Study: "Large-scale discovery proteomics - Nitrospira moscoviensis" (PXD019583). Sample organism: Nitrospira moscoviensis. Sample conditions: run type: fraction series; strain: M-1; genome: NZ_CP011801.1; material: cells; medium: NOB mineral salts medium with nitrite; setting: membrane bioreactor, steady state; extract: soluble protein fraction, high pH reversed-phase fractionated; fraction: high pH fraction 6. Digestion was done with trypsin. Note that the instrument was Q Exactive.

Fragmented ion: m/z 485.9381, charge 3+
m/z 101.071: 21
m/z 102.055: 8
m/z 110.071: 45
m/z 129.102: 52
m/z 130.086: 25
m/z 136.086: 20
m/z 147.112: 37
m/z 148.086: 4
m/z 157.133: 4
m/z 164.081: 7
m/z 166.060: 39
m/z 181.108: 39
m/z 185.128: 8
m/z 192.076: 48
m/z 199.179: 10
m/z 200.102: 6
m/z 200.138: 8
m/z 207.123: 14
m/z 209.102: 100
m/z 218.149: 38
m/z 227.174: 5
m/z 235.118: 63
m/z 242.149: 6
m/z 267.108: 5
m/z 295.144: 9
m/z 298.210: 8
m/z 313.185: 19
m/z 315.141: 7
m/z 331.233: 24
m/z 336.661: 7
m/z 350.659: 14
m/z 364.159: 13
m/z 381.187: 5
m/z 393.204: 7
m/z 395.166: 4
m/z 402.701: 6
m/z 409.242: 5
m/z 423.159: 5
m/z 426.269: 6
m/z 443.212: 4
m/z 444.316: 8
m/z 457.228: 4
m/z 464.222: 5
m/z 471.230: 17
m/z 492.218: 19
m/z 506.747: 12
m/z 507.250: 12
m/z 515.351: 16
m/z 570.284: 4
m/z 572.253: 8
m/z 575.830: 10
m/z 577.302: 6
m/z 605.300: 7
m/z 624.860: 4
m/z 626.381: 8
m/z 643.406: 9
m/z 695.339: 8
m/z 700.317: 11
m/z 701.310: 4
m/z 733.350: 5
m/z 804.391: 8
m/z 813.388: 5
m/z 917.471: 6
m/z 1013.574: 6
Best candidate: AHPHEQIQAILAK - confident
Elemental formula: C65H106N20O18 | Precursor mass error: -4.8 ppm | Explained intensity: 76% | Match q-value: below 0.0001 | Protein: Putative Helicase (C-terminal) (NITMOv2_2415, A0A0K2GCZ6) | Precursor neutral mass: 1454.792 Da | Order not fixed by the main ion series: A1-H2
Fragment ions:
101.071	Imm-Q
102.055	Imm-E
110.071	Imm-H
129.102	y1-H2O
130.086	y1-NH3
147.112	y1
157.133	AI-CO internal
181.108	a2
185.128	AI internal
199.179	IL-CO internal
200.102	QA internal
200.138	y2-H2O
207.123	HP-CO internal
209.102	b2
218.149	y2
227.174	IL internal
235.118	HP internal
242.149	QI internal
267.108	HE internal
298.210	AIL internal
313.185	IQA internal
331.233	y3
350.659	b6²⁺
364.159	PHE internal
395.166	HEQ internal
426.269	IQAI internal
443.212	b4
444.316	y4
471.230	b8²⁺
492.218	PHEQ internal
506.747	b9²⁺
507.250	b9²⁺ 13C
515.351	y5
572.253	b5
575.830	y10²⁺
605.300	PHEQI internal
626.381	y6-NH3
643.406	y6
700.317	b6
813.388	b7